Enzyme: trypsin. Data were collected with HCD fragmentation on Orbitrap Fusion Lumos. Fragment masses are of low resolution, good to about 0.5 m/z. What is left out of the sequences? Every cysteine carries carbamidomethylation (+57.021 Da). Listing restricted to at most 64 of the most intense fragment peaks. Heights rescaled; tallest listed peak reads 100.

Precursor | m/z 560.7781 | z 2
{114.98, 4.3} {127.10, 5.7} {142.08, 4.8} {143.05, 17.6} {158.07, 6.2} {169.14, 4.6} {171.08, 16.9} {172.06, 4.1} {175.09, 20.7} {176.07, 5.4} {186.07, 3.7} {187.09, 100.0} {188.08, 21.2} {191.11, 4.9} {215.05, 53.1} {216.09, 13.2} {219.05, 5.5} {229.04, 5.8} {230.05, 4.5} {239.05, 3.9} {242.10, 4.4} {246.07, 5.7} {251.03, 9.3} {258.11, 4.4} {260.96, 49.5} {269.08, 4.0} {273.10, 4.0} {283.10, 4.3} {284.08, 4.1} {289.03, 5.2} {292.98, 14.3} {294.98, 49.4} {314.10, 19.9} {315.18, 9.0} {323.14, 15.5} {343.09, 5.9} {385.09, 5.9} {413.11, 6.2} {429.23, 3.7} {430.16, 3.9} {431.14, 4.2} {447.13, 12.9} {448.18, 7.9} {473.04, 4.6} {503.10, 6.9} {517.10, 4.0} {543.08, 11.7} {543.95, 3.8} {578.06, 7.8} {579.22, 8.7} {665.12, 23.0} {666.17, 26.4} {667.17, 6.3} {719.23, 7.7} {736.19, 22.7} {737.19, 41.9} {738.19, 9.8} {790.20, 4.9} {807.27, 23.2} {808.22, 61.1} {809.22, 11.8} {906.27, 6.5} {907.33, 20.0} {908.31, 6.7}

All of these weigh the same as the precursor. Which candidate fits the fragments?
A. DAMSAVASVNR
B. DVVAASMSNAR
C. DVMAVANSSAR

B

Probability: 0.99
Fragment annotation: 158.07 = y1-NH3, 175.09 = y1, 187.09 = a2, 215.05 = b2, 229.04 = y2-NH3, 246.07 = y2, 314.10 = b3, 343.09 = y3-NH3, 385.09 = b4, 430.16 = y4-NH3, 447.13 = y4, 543.08 = b6, 543.95 = b6 13C, 578.06 = y5, 665.12 = y6, 719.23 = y7-NH3, 736.19 = y7, 790.20 = y8-NH3, 807.27 = y8, 906.27 = y9